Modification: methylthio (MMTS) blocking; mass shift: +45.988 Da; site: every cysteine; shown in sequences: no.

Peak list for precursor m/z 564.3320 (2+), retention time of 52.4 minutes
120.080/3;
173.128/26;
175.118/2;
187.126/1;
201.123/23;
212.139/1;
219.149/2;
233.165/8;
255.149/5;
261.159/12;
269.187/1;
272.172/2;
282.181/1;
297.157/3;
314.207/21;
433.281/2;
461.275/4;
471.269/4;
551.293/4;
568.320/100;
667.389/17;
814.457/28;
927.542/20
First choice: SILFVPGAAPR (near certain)
Modifications: none
Monoisotopic mass: 1126.6499 Da
Precursor error: -0.4 ppm
Share of listed intensity explained: 98%
Backbone bonds with an ion: 7 of 10
Observed mass: 1126.649 Da
Order not fixed by the main ion series: S1-I2, G7-A9
Interpreted peaks:
Imm-F: 120.080
a2: 173.128
y1: 175.118
b2: 201.123
internal-LF-CO: 233.165
y2-NH3: 255.149
internal-LF: 261.159
y2: 272.172
internal-PGAA: 297.157
b3: 314.207
a4: 433.281
b4: 461.275
y5: 471.269
y6-NH3: 551.293
y6: 568.320
y7: 667.389
y8: 814.457
y9: 927.542

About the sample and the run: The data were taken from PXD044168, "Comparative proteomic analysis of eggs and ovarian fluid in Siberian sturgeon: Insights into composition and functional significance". The sample derives from Acipenser baerii. enzyme=trypsin. Measured on Orbitrap Exploris 480.